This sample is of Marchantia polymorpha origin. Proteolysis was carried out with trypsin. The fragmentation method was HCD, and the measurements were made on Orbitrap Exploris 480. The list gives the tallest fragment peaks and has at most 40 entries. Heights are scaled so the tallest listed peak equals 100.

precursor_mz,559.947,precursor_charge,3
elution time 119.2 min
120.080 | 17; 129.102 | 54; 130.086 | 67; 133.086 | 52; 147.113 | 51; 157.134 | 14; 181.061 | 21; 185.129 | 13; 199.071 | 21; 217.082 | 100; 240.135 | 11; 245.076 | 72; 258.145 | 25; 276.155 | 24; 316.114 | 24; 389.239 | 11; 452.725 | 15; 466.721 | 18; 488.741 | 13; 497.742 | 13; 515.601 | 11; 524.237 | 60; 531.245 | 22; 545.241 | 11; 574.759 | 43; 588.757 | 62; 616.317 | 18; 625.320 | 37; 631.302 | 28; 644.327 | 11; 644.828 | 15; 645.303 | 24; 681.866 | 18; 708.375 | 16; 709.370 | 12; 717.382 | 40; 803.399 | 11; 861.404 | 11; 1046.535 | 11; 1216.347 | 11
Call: DEAIAALPIDELIEK + a calcium ion in place of two protons (+37.947 Da) (site open)
Match probability: 90%
Fragment annotation: [(129.102, "y1-H2O"), (130.086, "y1-NH3"), (147.113, "y1"), (157.134, "internal AI-CO"), (185.129, "internal AI"), (217.082, "a2"), (245.076, "b2"), (258.145, "y2-H2O"), (276.155, "y2"), (316.114, "b3"), (389.239, "y3"), (488.741, "y8-H2O++"), (497.742, "y8++"), (616.317, "y11-H2O++"), (625.320, "y11++"), (681.866, "y12++"), (708.375, "y13-H2O++"), (717.382, "y13++")]